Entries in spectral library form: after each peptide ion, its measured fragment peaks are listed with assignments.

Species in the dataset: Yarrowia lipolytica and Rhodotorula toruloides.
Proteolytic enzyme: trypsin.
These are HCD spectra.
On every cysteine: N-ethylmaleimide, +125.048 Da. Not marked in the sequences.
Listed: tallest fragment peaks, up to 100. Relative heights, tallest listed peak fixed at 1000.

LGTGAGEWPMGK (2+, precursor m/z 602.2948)
110.071 = 99
120.079 = 71
125.519 = 37
129.065 = 34
129.101 = 131 y1-H2O
130.085 = 80 y1-NH3
136.074 = 507
143.117 = 67 a2
147.111 = 166 y1
157.132 = 95
159.075 = 105
159.090 = 103 Imm-W
163.449 = 38
171.111 = 135 b2
173.126 = 53
175.118 = 115
178.307 = 65
178.325 = 129
183.112 = 39
185.127 = 66
196.143 = 79
197.128 = 99
198.086 = 59
200.101 = 56
201.122 = 136
204.133 = 197 y2
206.248 = 47
207.111 = 808
214.154 = 126
221.090 = 58
226.155 = 39
230.151 = 47
235.106 = 422
242.149 = 51
245.075 = 149
272.161 = 57 b3
287.134 = 87 internal GTGA
293.115 = 78
294.145 = 155
331.196 = 51
338.179 = 46
364.148 = 233
385.139 = 66
391.677 = 42
421.194 = 51
423.188 = 99
432.226 = 612 y4
445.214 = 119
469.191 = 65
476.278 = 146
490.226 = 82
508.234 = 208 y10-H2O 2+
514.236 = 82
531.519 = 49
536.747 = 291 y11-H2O 2+
554.231 = 182
570.727 = 70
571.273 = 59
579.733 = 73
584.284 = 74
585.280 = 51
587.279 = 223
593.301 = 1000
595.980 = 61
605.322 = 255
618.306 = 256 y5
624.286 = 60
676.311 = 140
704.300 = 80
718.406 = 120
740.308 = 426
754.344 = 122 b8-H2O
775.376 = 178
801.411 = 71
804.367 = 506 y7
811.907 = 58
839.375 = 207
847.447 = 82
875.405 = 240 y8
889.423 = 91
904.416 = 181
905.436 = 51
919.379 = 96
932.425 = 410 y9
962.475 = 350
968.419 = 332
1033.468 = 145 y10
1039.054 = 49
1072.496 = 80 y11-H2O
1075.552 = 53
1090.493 = 411 y11
Estimated confidence: near certain, 99%

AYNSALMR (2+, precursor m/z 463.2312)
110.070 = 55
115.086 = 11
120.080 = 22
129.101 = 43
130.064 = 80
130.086 = 26
132.080 = 20
136.075 = 562 Imm-Y
147.112 = 35
158.092 = 20 y1-NH3
171.148 = 14
175.118 = 122 y1
178.320 = 22
181.447 = 10
184.071 = 11 internal NS-H2O
185.164 = 19
201.122 = 12
202.080 = 32 internal NS
207.112 = 753 a2
216.113 = 21
219.111 = 11
235.107 = 134 b2
243.689 = 11
244.106 = 19
246.155 = 27
258.143 = 16
273.117 = 13 internal NSA
276.028 = 25
278.113 = 47 internal YN
289.131 = 33 y2-NH3
299.139 = 13
306.159 = 44 y2
310.299 = 11
321.171 = 14
329.156 = 12
332.634 = 17
337.174 = 21 y6-H2O 2+
337.668 = 15 y6-NH3 2+
338.030 = 37
341.639 = 41
349.150 = 30 b3
359.028 = 14
361.182 = 34
378.159 = 14
386.202 = 25 internal NSAL
386.437 = 11
391.158 = 19
392.884 = 15
402.216 = 23 y3-NH3
402.887 = 32
410.193 = 23
416.921 = 15
419.243 = 100 y3
420.897 = 64
432.887 = 15
435.178 = 13
438.906 = 15
444.915 = 16
445.180 = 22
454.180 = 18
480.897 = 97
490.279 = 147 y4
498.909 = 56
504.275 = 17
559.304 = 16 y5-H2O
577.312 = 331 y5
641.336 = 23
673.341 = 56 y6-H2O
674.328 = 175 y6-NH3
682.273 = 36
691.354 = 1000 y6
691.495 = 24
702.329 = 17
796.317 = 49
837.391 = 54 y7-NH3
854.417 = 53 y7
865.388 = 15
Estimated confidence: near certain, 99%

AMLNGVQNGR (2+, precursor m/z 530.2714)
110.071 = 13
127.086 = 302
129.101 = 18
131.117 = 17
155.081 = 11
158.091 = 12 y1-NH3
172.071 = 12 internal NG
175.089 = 512 a2
175.118 = 57 y1
178.326 = 10
183.111 = 19
186.058 = 19
200.139 = 21 internal LN-CO
203.084 = 437 b2
211.106 = 12
217.136 = 52 internal ML-CO
226.118 = 10
228.134 = 97 internal LN
232.139 = 46 y2
245.131 = 24 internal ML
255.080 = 11
271.144 = 49
285.155 = 34 internal LNG
316.168 = 78 b3
339.203 = 65
346.183 = 127 y3
355.170 = 12
356.230 = 12
359.178 = 17
367.199 = 12
372.691 = 47 y7 2+
384.224 = 12 internal LNGV
385.191 = 15
394.197 = 12
411.714 = 38
412.209 = 17
413.184 = 24 b4-NH3
420.227 = 91
420.720 = 76 y8-NH3 2+
429.232 = 134 y8 2+
430.210 = 22 b4
446.271 = 10
449.717 = 27
451.718 = 125
456.236 = 17
457.215 = 46 y4-NH3
470.207 = 40 b5-NH3
473.208 = 33
474.241 = 443 y4
483.757 = 14
485.182 = 37
486.239 = 37 y9-NH3 2+
487.232 = 15 b5
494.753 = 32 y9 2+
499.743 = 12
506.273 = 13
512.295 = 12
513.244 = 12
520.737 = 10
521.267 = 40 precursor-H2O 2+
521.760 = 39 precursor-NH3 2+
541.282 = 22
558.307 = 14
569.276 = 19 b6-NH3
573.310 = 136 y5
612.333 = 11
613.314 = 22
630.331 = 593 y6
640.320 = 13
700.379 = 12
709.337 = 58
710.321 = 18
718.387 = 19
726.362 = 16
727.348 = 133 y7-NH3
744.374 = 1000 y7
755.344 = 40
798.392 = 17
813.479 = 10
823.410 = 16
831.479 = 26
839.448 = 20
840.431 = 190 y8-NH3
856.507 = 12
857.457 = 641 y8
868.425 = 33
884.505 = 24
929.418 = 15
945.410 = 15
999.466 = 36
Estimated confidence: near certain, 99%

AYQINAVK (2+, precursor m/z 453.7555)
110.070 = 34
120.080 = 49
129.065 = 13
129.101 = 53 y1-H2O
130.085 = 37 y1-NH3
133.129 = 10
136.075 = 597 Imm-Y
137.302 = 10
142.121 = 12
143.117 = 17
147.112 = 120 y1
157.132 = 32
159.090 = 14
173.128 = 55
175.118 = 37
178.317 = 26
181.097 = 32
186.087 = 16 internal NA
187.143 = 140
197.128 = 27
198.082 = 12
201.122 = 13
204.538 = 14
207.112 = 1000 a2
214.154 = 17 internal QI-CO
215.138 = 32
228.134 = 22 internal IN
235.107 = 187 b2
242.149 = 19 internal QI
246.181 = 60 y2
252.132 = 20
262.139 = 20
275.104 = 14
285.154 = 31 internal NAV
292.129 = 56 internal YQ
299.171 = 76 internal INA
317.217 = 58 y3
319.677 = 16
324.132 = 14
327.699 = 154
336.703 = 39 y6 2+
339.166 = 66
349.960 = 12
356.192 = 22 internal QIN
363.165 = 91 b3
370.247 = 17
398.240 = 18 internal INAV
401.212 = 15
409.217 = 22
409.721 = 51 y7-NH3 2+
410.203 = 91
414.233 = 35 y4-NH3
418.236 = 95 y7 2+
423.227 = 19
427.229 = 63 internal QINA
431.261 = 148 y4
444.252 = 16
464.250 = 19
476.251 = 17 b4
498.293 = 14
508.292 = 20
509.266 = 20
526.301 = 45
544.345 = 429 y5
544.441 = 22
654.393 = 102
655.376 = 336 y6-NH3
661.337 = 15 b6
672.403 = 867 y6
691.306 = 65
693.307 = 49
701.357 = 18
720.381 = 19
721.389 = 32
794.352 = 57
818.439 = 18 y7-NH3
835.467 = 78 y7
845.683 = 16
Estimated confidence: near certain, 99%

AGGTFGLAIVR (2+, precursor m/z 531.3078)
110.071 = 18
113.070 = 16
120.080 = 74 Imm-F
129.065 = 61 b2
131.080 = 43 internal GT-CO
136.075 = 28
141.065 = 25 internal GT-H2O
145.096 = 36
147.112 = 14
157.133 = 16
158.091 = 14 a3
159.075 = 23 internal GT
173.091 = 44
173.128 = 15
175.118 = 108 y1
178.325 = 28
183.148 = 24
186.086 = 72 b3
198.087 = 33 internal GGT-H2O
201.069 = 13
211.143 = 22
216.097 = 40 internal GGT
219.112 = 13
221.127 = 46 internal TF-CO
226.117 = 110
231.112 = 23 internal TF-H2O
241.128 = 72
242.112 = 34
243.108 = 13
244.128 = 44
249.124 = 22 internal TF
259.139 = 63 a4
269.123 = 128 b4-H2O
274.186 = 82 y2
287.134 = 148 b4
288.134 = 47 internal GTF-H2O
290.145 = 45
306.146 = 18 internal GTF
317.159 = 33
335.171 = 14
345.155 = 31
362.181 = 22
363.165 = 18 internal GGTF
371.171 = 35
387.270 = 114 y3
388.196 = 73
388.246 = 60 y7 2+
389.174 = 19
389.222 = 16
406.208 = 58 a5
412.195 = 37
416.192 = 141 b5-H2O
416.706 = 30
429.762 = 68 y8-H2O 2+
434.205 = 33 b5
438.770 = 24 y8 2+
444.560 = 14
449.266 = 14
458.305 = 271 y4
458.776 = 13
465.726 = 42
473.213 = 48 b6-H2O
474.240 = 364
486.785 = 105 y10-H2O 2+
500.292 = 32
500.787 = 13
503.308 = 122
513.298 = 62
515.260 = 17
521.778 = 15
522.303 = 339 precursor-H2O 2+
536.282 = 51
563.330 = 22
571.392 = 176 y5
576.308 = 23
586.297 = 58 b7-H2O
604.309 = 22 b7
628.414 = 1000 y6
633.331 = 25
657.334 = 28 b8-H2O
666.331 = 17
675.350 = 18 b8
703.363 = 45
704.365 = 77
719.426 = 17
722.363 = 134
746.853 = 13
775.482 = 772 y7
816.442 = 20
817.451 = 33
833.393 = 13
850.422 = 61
876.527 = 73 y8
887.490 = 16 b10
888.483 = 50
915.542 = 24 y9-H2O
933.552 = 102 y9
947.477 = 53
972.570 = 15 y10-H2O
990.572 = 55 y10
Estimated confidence: near certain, 99%

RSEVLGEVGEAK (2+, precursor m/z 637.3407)
117.390 = 27
117.398 = 14
120.081 = 16
125.283 = 19
125.293 = 14
129.102 = 280 y1-H2O
130.086 = 141 y1-NH3
145.528 = 10
147.113 = 277 y1
157.096 = 16 internal VG
157.109 = 29
159.077 = 12 internal GE-CO
159.329 = 25
159.343 = 22
178.323 = 21
180.033 = 12
187.071 = 66 internal GE
200.139 = 89 y2-H2O
209.353 = 14
218.150 = 568 y2
244.140 = 22 b2
247.766 = 13
258.108 = 26 internal GEA
286.139 = 42 internal GEV
294.181 = 102
329.183 = 58 y3-H2O
344.092 = 36
347.193 = 48 y3
357.178 = 20 internal VGEA
373.184 = 52 b3
378.616 = 12
386.204 = 50 b7 2+
404.214 = 190 y4
411.483 = 15
435.739 = 41 b8 2+
464.248 = 61 b9 2+
470.223 = 20
472.250 = 54 b4
503.284 = 175 y5
515.166 = 17
524.284 = 25
525.233 = 18
528.775 = 26 b10 2+
557.335 = 30
564.200 = 19
570.203 = 26
573.212 = 20
579.208 = 34
579.700 = 18
585.336 = 125 b5
588.215 = 66
607.823 = 22
614.303 = 18
615.815 = 19
619.340 = 20
628.222 = 23
628.336 = 241 precursor-H2O 2+
628.828 = 253 precursor-NH3 2+
632.334 = 19
642.357 = 83 b6
689.345 = 84 y7
743.406 = 70 a7
754.375 = 37 b7-NH3
771.238 = 22
771.399 = 618 b7
802.424 = 30 y8
842.473 = 80 a8
852.451 = 16 b8-H2O
870.469 = 269 b8
899.493 = 37 a9
901.506 = 39 y9
910.460 = 16 b9-NH3
927.489 = 311 b9
1028.536 = 227 a10
1039.502 = 35 b10-NH3
1056.531 = 1000 b10
1099.573 = 159 y11-H2O
1110.545 = 17 b11-NH3
1117.568 = 50 y11
1127.567 = 440 b11
1144.592 = 22
1145.578 = 106
1214.617 = 26
Estimated confidence: near certain, 99%